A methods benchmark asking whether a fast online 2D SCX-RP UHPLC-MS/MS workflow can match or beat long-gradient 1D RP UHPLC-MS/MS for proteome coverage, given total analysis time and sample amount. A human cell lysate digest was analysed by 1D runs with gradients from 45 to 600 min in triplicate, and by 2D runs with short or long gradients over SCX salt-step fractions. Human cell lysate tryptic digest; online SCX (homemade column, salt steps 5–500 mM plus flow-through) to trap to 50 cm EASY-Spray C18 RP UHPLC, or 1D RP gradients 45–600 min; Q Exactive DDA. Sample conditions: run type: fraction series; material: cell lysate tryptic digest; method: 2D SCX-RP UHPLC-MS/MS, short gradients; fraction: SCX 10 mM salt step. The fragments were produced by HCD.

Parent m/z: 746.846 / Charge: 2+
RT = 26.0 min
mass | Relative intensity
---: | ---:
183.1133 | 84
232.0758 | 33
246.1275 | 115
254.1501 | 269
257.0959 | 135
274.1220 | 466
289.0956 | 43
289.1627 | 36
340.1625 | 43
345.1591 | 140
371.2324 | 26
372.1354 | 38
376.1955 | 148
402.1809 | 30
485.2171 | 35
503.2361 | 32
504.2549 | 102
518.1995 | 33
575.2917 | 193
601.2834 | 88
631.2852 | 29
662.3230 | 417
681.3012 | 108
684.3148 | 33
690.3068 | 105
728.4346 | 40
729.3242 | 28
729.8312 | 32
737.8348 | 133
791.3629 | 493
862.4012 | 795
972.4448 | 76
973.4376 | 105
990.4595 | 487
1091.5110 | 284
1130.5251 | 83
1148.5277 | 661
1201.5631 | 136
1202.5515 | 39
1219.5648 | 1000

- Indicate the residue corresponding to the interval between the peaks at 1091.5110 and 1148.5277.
  For a gap of 57.0167, the match is glycine (G), with residue mass 57.0215.

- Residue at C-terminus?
  Arginine (R)

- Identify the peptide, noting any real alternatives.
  {"LC(cam)AGTQAESAQSNR": "99%"}

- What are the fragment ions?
  232.0758 int C(cam)A
246.1275 a2
274.1220 b2
289.0956 int C(cam)AG
289.1627 y2
345.1591 b3
376.1955 y3
402.1809 b4
485.2171 b5-H2O
503.2361 b5
504.2549 y4
575.2917 y5
601.2834 y12-H2O^2
631.2852 b6
662.3230 y6
681.3012 y13-H2O^2
684.3148 b7-H2O
690.3068 y13^2
737.8348 parent-H2O^2
791.3629 y7
862.4012 y8
972.4448 y9-H2O
973.4376 y9-NH3
990.4595 y9
1091.5110 y10
1130.5251 y11-H2O
1148.5277 y11
1201.5631 y12-H2O
1202.5515 y12-NH3
1219.5648 y12